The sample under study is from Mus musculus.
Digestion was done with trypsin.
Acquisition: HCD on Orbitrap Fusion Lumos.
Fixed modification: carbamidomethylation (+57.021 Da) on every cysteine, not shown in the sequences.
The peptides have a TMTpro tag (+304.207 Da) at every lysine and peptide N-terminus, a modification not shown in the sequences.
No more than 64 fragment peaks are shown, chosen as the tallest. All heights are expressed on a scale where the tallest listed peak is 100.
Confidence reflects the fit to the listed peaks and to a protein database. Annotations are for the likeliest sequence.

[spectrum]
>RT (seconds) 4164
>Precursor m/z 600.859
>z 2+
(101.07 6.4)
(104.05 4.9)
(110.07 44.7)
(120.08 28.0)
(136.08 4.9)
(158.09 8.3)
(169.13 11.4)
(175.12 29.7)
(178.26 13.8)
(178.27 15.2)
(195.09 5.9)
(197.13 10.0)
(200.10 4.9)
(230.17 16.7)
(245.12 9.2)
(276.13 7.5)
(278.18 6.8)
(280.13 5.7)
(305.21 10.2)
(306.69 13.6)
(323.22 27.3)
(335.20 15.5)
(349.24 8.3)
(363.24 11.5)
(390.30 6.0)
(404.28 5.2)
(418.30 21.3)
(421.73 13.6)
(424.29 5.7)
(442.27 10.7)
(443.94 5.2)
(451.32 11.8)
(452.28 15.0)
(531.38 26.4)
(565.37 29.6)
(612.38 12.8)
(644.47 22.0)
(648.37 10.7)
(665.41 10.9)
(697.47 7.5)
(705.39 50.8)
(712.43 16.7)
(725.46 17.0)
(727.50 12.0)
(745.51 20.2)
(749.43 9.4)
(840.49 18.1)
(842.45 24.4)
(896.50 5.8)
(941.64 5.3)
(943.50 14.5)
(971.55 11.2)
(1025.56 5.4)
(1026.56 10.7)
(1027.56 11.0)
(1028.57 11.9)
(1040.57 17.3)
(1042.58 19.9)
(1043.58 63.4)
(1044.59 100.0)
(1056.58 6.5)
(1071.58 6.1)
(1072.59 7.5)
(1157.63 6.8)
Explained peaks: y1 (175.12); y6 (749.43); b1 (452.28); b2 (565.37); b3 (712.43); b4 (840.49); y1-NH3 (158.09); y2-NH3 (245.12); a1 (424.29); imm(Q) (101.07); imm(F) (120.08); intact tag (305.21)
Proposed peptides:
1. FLFQVSR [confident]
Elemental formula: C51[13C]7H90N12[15N]2O13
Theoretical neutral mass: 1199.6987 Da
Matched intensity: 18%
Bond coverage: 5 of 6
Organism: Mus musculus
Observed mass: 1199.703 Da
Order not shown by the fragments: V5-S6